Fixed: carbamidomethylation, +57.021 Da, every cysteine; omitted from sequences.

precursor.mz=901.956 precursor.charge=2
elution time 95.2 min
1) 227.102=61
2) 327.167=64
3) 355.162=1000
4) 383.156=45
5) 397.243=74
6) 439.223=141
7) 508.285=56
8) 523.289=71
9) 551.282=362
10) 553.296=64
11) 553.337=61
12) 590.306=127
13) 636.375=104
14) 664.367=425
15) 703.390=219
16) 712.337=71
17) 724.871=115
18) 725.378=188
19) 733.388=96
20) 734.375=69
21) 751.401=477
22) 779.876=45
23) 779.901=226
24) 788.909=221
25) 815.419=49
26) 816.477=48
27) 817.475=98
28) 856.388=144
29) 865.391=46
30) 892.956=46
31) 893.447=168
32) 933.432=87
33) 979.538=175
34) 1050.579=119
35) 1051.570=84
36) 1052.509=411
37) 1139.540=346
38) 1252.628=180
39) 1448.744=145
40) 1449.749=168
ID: PEQPVLSPVSGCIYEK
Estimated probability: 99%
Other contenders: none in contention
Mods: only the fixed ones | Monoisotopic mass: 1801.8920 Da | Intensity explained: 80% | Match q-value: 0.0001 | Stretches of unproven order: P1-E2, P4-V5, P8-V9, S10-G11, C12-I13, Y14-K16
Peak labels: [(355.162, "b3"), (751.401, "b7"), (664.367, "b6"), (1052.509, "y9"), (551.282, "b5"), (1139.540, "y10"), (779.901, "y14-H2O 2+"), (788.909, "y14 2+"), (725.378, "y13 2+ 13C"), (1252.628, "y11"), (893.447, "prec-NH3 2+"), (1449.749, "y13 13C"), (1448.744, "y13"), (856.388, "y7"), (439.223, "y3"), (724.871, "y13 2+"), (636.375, "a6"), (733.388, "b7-H2O"), (397.243, "internal-PVLS"), (523.289, "a5"), (712.337, "y5"), (734.375, "b7-NH3"), (327.167, "a3"), (227.102, "b2"), (892.956, "prec-H2O 2+")]

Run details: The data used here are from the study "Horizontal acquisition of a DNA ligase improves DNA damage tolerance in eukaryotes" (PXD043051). The sample originates from Adineta vaga. The sample: material: whole animal soluble protein extract. Proteins were digested with trypsin. Acquisition was done on timsTOF Pro.